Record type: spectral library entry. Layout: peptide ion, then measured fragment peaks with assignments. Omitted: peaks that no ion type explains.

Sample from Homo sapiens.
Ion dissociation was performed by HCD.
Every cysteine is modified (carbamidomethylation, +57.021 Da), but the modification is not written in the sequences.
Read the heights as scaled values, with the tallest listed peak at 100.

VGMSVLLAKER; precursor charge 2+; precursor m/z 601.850
> 129.102/13 <a2>
> 157.098/8 <b2>
> 175.119/19 <y1>
> 219.081/5 <internal MS>
> 276.102/3 <internal GMS>
> 304.161/8 <y2>
> 357.159/19 <b4-18>
> 365.234/4 <y6(2+)>
> 375.169/8 <b4>
> 432.256/13 <y3>
> 446.244/3 <a5>
> 458.284/26 <y8(2+)>
> 474.236/5 <b5>
> 503.293/40 <y4>
> 523.807/21 <y9(2+)>
> 543.308/4 <y10-18(2+)>
> 552.318/43 <y10(2+)>
> 592.845/3 <p-18(2+)>
> 616.377/67 <y5>
> 729.462/100 <y6>
> 828.529/34 <y7>
> 915.560/62 <y8>
> 1046.599/11 <y9>
> 1103.629/18 <y10>
Reliability: near certain

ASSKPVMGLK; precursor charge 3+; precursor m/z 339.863
> 129.102/89 <y1-18>
> 130.086/11 <y1-17>
> 131.081/12 <a2>
> 147.113/17 <y1>
> 159.076/10 <b2>
> 159.113/8 <y3(2+)>
> 169.134/7 <internal PV-28>
> 197.128/7 <internal PV>
> 198.124/6 <internal SK-18>
> 216.134/14 <internal SK>
> 260.197/4 <y2>
> 317.218/17 <y3>
> 322.693/8 <y6(2+)>
> 385.190/7 <internal PVMG>
> 386.740/6 <y7(2+)>
> 430.253/6 <y8(2+)>
> 448.258/24 <y4>
> 473.773/19 <y9(2+)>
> 498.275/8 <internal PVMGL>
> 547.328/6 <y5>
> 570.323/4 <b6>
> 644.379/100 <y6>
> 772.477/6 <y7>
Reliability: near certain

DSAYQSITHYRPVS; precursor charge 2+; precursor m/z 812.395
> 101.071/21 <Q immonium>
> 110.071/27 <H immonium>
> 136.075/93 <Y immonium>
> 185.055/27 <b2-18>
> 197.128/24 <internal PV>
> 201.123/20 <internal SI>
> 203.066/24 <b2>
> 256.092/96 <b3-18>
> 274.103/84 <b3>
> 292.129/31 <internal YQ>
> 302.170/31 <y3>
> 409.171/22 <a4>
> 437.165/36 <b4>
> 458.271/44 <y4>
> 585.801/22 <y10-17(2+)>
> 594.314/20 <y10(2+)>
> 621.335/61 <y5>
> 661.806/25 <b11(2+)>
> 675.841/37 <y11(2+)>
> 758.393/58 <y6>
> 759.870/23 <b13(2+)>
> 859.437/100 <y7>
> 972.527/28 <y8>
> 1059.556/100 <y9>
> 1187.616/47 <y10>
Reliability: near certain

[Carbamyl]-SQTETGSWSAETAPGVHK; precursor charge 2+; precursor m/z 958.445
> 213.087/5 <internal TE-18>
> 231.097/8 <internal TE>
> 241.093/24 <b2-18>
> 259.104/6 <b2>
> 266.161/11 <y2-18>
> 284.172/32 <y2>
> 332.143/5 <internal TET>
> 342.141/25 <b3-18>
> 360.151/19 <b3>
> 391.209/14 <internal PGVH>
> 471.182/25 <b4-18>
> 489.195/10 <b4>
> 537.314/100 <y5>
> 572.230/4 <b5-18>
> 590.241/7 <b5>
> 608.351/21 <y6>
> 629.252/7 <b6-18>
> 709.400/21 <y7>
> 838.441/16 <y8>
> 909.478/16 <y9>
> 978.498/5 <y10-18>
> 996.511/35 <y10>
> 1182.590/19 <y11>
> 1269.622/14 <y12>
> 1308.640/6 <y13-18>
> 1326.642/32 <y13>
> 1409.684/8 <y14-18>
> 1427.690/22 <y14>
> 1556.738/9 <y15>
> 1657.779/8 <y16>
Reliability: near certain

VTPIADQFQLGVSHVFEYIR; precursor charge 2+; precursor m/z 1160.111
> 110.072/4 <H immonium>
> 120.081/5 <F immonium>
> 136.075/9 <Y immonium>
> 175.119/15 <y1>
> 183.113/5 <b2-18>
> 183.149/46 <internal PI-28>
> 211.144/34 <internal PI>
> 242.148/5 <internal QL>
> 244.091/6 <internal DQ>
> 280.166/6 <b3-18>
> 282.181/15 <internal PIA>
> 397.208/39 <internal PIAD>
> 451.267/31 <y3>
> 580.303/9 <y4>
> 727.377/59 <y5>
> 826.439/12 <y6>
> 963.501/34 <y7>
> 1050.539/88 <y8>
> 1060.046/11 <y18(2+)>
> 1060.548/26 <y18(2+)+i>
> 1149.605/12 <y9>
> 1206.623/100 <y10>
> 1319.703/52 <y11>
> 1447.763/32 <y12>
> 1594.862/31 <y13>
Reliability: near certain

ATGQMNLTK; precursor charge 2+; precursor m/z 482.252
> 129.103/12 <y1-18>
> 130.087/10 <y1-17>
> 145.098/49 <a2>
> 147.113/7 <y1>
> 155.083/7 <b2-18>
> 173.093/24 <b2>
> 186.089/13 <internal GQ>
> 230.150/9 <y2-18>
> 246.091/7 <internal MN>
> 248.162/32 <y2>
> 361.246/8 <y3>
> 475.292/23 <y4>
> 606.333/41 <y5>
> 717.360/27 <y6-17>
> 791.411/100 <y7>
Reliability: near certain